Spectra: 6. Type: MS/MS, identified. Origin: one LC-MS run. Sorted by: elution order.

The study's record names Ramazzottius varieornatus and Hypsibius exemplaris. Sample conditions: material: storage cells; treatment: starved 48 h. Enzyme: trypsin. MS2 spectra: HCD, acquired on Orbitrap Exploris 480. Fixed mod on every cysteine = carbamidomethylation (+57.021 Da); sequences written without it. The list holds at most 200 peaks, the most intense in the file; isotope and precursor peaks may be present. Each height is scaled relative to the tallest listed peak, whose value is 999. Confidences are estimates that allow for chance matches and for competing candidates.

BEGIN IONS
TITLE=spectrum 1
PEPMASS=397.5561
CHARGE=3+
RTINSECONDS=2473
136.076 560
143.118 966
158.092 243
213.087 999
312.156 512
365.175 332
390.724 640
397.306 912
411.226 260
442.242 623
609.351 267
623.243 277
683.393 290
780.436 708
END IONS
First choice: VPDVPAAVSHAK
Conf.: 0.90
Explained intensity: 53%
Source protein: ATP synthase F(0) complex subunit e, mitochondrial (BV898_11330, A0A1W0WH09)
Order not fixed by the main ion series: V1-D3, A6-V8, S9-K12
Matched peaks: 213.09 internal-PD; 780.44 y8; 390.72 y8++; 442.24 y4; 312.16 b3; 683.39 y7; 411.23 b4

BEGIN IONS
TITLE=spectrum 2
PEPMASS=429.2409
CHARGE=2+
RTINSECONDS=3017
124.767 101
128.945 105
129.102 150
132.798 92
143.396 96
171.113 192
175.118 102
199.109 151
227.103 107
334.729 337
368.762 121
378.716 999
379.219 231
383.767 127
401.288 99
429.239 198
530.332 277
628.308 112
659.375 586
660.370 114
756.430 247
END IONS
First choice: TPEEIIR
Conf.: 0.90
Could also be: TPEELLR 0.10
Explained intensity: 70%
Source protein: Calcium-transporting ATPase (BV898_16107, A0A9X6RKZ4)
Order not fixed by the main ion series: none
Matched peaks (first sequence): 378.72 y6++; 659.38 y5; 530.33 y4; 756.43 y6; 379.22 y6++ M+1; 429.24 prec++; 171.11 a2; 199.11 b2; 227.10 internal-PE; 175.12 y1; 401.29 y3

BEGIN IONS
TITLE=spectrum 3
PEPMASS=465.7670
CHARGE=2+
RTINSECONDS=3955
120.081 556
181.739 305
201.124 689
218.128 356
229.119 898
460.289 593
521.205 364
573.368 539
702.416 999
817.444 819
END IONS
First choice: LDELTALR
Conf.: 0.99
Explained intensity: 74%
Source protein: Serine/threonine-protein phosphatase (BV898_07462, A0A1W0WTH7)
Order not fixed by the main ion series: T5-R8
Matched peaks: 702.42 y6; 229.12 b2; 817.44 y7; 201.12 a2; 460.29 y4; 573.37 y5

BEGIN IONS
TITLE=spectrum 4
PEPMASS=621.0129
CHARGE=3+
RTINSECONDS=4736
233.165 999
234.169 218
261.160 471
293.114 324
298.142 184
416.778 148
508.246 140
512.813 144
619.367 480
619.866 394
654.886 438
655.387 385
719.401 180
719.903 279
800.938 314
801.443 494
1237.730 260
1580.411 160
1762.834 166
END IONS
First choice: FLYEAPEASRPIVQLK
Conf.: 0.90
Explained intensity: 88%
Source protein: Vitellogenin-6 (BV898_04117, A0A1W0X3L9)
Order not fixed by the main ion series: F1-L2, P6-K16
Matched peaks: 233.17 a2; 801.44 y14++ M+1; 619.37 y11++; 261.16 b2; 654.89 y12++; 619.87 y11++ M+1; 655.39 y12++ M+1; 293.11 internal-YE; 800.94 y14++; 719.90 y13++ M+1; 1237.73 y11; 234.17 a2 M+1; 298.14 internal-EAP; 719.40 y13++

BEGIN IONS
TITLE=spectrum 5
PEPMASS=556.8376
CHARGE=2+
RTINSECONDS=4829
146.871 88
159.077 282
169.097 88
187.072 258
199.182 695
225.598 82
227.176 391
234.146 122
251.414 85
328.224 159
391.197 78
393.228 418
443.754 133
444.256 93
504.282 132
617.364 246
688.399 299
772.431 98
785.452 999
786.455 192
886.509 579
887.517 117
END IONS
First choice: LITPAILSER
Conf.: 0.99
Explained intensity: 82%
Order not fixed by the main ion series: S8-R10
Matched peaks: 785.45 y7; 199.18 a2; 886.51 y8; 393.23 y7++; 227.18 b2; 688.40 y6; 617.36 y5; 786.46 y7 M+1; 328.22 b3; 443.75 y8++; 504.28 y4; 887.52 y8 M+1; 444.26 y8++ M+1; 169.10 internal-PA; 391.20 y3

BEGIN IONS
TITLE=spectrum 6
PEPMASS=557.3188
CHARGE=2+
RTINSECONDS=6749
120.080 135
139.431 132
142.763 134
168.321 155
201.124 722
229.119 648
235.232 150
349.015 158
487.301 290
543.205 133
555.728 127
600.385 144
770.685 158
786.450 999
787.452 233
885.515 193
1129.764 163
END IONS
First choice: DLVGELAAAVR
Conf.: 0.90
Explained intensity: 69%
Source protein: Putative alpha-L-fucosidase (BV898_09433, A0A1W0WMN9)
Order not fixed by the main ion series: D1-L2, G4-E5, A7-R11
Matched peaks: 786.45 y8; 201.12 a2; 229.12 b2; 487.30 y5; 787.45 y8 M+1; 885.52 y9; 600.39 y6